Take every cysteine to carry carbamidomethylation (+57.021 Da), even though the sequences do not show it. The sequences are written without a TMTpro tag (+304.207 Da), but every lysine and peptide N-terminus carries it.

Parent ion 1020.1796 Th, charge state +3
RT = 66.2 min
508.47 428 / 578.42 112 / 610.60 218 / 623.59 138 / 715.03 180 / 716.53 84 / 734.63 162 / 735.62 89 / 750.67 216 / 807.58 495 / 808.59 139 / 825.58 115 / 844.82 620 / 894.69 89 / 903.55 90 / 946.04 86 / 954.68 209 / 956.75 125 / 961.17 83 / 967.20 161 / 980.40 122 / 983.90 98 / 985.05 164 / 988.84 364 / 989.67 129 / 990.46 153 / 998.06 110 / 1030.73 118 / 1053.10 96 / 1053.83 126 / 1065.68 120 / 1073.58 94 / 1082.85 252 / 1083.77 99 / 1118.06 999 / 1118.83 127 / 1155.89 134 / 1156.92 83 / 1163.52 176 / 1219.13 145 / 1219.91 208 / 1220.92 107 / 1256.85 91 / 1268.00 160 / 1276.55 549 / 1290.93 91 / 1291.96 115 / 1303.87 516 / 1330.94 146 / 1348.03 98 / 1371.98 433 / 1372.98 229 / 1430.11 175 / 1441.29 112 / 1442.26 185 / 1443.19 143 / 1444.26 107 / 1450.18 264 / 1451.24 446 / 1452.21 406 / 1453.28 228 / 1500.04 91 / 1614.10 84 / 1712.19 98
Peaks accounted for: 508.47 [y2] | 623.59 [y3] | 825.58 [y4] | 954.68 [y5] | 1082.85 [y6] | 1219.91 [y7] | 610.60 [y7^2] | 1348.03 [y8] | 844.82 [y12^2] | 1163.52 [y17^2] | 734.63 [b4] | 894.69 [b5] | 1155.89 [b7] | 1256.85 [b8] | 1371.98 [b9] | 715.03 [b10^2] | 1500.04 [b11] | 750.67 [b11^2] | 1712.19 [b13] | 1053.10 [b16^2] | 1276.55 [b19^2] | 1065.68 [y6-NH3] | 1330.94 [y8-NH3] | 980.40 [b15-H2O^2] | 735.62 [b4 iso1] | 1083.77 [y6 iso1] | 1156.92 [b7 iso1] | 1220.92 [y7 iso1] | 1372.98 [b9 iso1]
Shortlist:
#1 TQTVCNFTDGALVQHQEW[+15.9949]DGK	high, 90%
Modifications: oxidation on W18; Molecular formula: C120[13C]14H206N32[15N]4O43S; Share of listed intensity explained: 44%; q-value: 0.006; Measured neutral mass: 3057.517 Da; Order not shown by the fragments: T1-V4, N6-F7, L12-V13, G20-K21

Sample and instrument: Derived from Homo sapiens. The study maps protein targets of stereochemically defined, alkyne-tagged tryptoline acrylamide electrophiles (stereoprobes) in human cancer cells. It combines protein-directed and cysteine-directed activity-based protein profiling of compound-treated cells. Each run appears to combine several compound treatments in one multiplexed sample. Experimental condition: strain: Ramos; material: cells. Peptides were produced with trypsin as the protease. Dissociation method: CID. Fragments were measured at unit resolution, so match them within 0.5 m/z.